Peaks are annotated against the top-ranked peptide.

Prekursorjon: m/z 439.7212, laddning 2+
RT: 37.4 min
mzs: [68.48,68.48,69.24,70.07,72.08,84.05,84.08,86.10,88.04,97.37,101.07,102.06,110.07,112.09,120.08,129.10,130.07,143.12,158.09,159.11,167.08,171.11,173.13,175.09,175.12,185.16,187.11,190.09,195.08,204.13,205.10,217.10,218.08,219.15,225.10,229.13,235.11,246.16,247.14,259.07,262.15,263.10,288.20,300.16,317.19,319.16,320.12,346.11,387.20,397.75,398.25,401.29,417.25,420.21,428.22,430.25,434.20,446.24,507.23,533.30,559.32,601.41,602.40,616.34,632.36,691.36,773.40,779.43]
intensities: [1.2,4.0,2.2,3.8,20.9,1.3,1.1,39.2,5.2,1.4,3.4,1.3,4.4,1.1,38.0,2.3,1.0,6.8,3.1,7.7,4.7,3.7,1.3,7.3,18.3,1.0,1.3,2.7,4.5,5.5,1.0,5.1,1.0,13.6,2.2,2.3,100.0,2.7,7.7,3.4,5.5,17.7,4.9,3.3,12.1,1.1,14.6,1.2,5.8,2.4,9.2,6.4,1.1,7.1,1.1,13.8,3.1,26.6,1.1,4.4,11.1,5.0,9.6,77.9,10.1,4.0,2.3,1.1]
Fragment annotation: {"y1+": 175.12, "y2+": 246.16, "y3+": 317.19, "y4+": 446.24, "y5+": 559.32, "y6+": 616.34, "b2+": 263.10, "b3+": 320.12, "y1-NH3+": 158.09, "y2-NH3+": 229.13, "y3-NH3+": 300.16, "y4-H2O+": 428.22, "a1+": 88.04, "a2+": 235.11, "int GL-CO": 143.12, "int GL": 171.11, "int FG": 205.10, "imm. E-H2O": 84.05, "imm. L/I": 86.10, "imm. E": 102.06, "imm. R-NH3": 112.09, "imm. F": 120.08}
Putative peptide: DFGLEAAR
ID confidence: 99%
Modifications: none
Formula: C38H59N11O13
Error: -1.7 ppm
Share of listed intensity explained: 64%
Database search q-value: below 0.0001
Probably mixed in: VFVITDGK (2+, m/z 439.75): y2+ 204.13, b2+ 247.14, y3+ 319.16, y4+ 420.21, y5+ 533.30, y6+ 632.36, y7+ 779.43

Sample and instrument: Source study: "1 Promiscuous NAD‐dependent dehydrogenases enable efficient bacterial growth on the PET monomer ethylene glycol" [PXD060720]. The biological source of the sample is Paracoccus denitrificans SD1. Sample details: material: cells. The sample was digested using trypsin. Instrument: Orbitrap Exploris 480, HCD.